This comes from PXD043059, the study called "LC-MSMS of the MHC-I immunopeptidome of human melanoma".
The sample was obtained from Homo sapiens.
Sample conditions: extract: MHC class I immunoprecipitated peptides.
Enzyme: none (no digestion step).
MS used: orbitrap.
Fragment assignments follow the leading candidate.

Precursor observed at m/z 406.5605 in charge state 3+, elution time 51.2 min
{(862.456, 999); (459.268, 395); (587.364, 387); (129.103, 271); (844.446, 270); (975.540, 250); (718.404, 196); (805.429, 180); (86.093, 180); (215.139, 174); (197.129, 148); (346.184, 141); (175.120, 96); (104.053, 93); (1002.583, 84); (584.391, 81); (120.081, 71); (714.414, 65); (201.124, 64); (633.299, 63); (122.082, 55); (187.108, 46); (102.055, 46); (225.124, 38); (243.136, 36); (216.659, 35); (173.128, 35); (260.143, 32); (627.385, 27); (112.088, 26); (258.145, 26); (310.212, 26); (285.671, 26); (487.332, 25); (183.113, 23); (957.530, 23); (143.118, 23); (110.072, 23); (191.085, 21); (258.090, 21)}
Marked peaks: 102.055 is a1, 104.053 is immonium M, 112.088 is immonium R-17, 175.120 is y1, 215.139 is a2, 225.124 is b2-18, 243.136 is b2, 258.145 is internal-IGS, 260.143 is internal-MK, 285.671 is y5-17^2, 346.184 is y3, 459.268 is y4, 587.364 is y5, 718.404 is y6, 805.429 is y7, 844.446 is y8-18, 862.456 is y8, 957.530 is y9-18, 975.540 is y9
Candidates:
#1 ELIGSMKINGR	99%
Modified residues: none
Calculated monoisotopic mass: 1216.6598 Da
Share of listed intensity explained: 71%
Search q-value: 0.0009
Taxon: Homo sapiens
Measured neutral mass: 1216.660 Da
Stretches of unproven order: E1-L2, N9-G10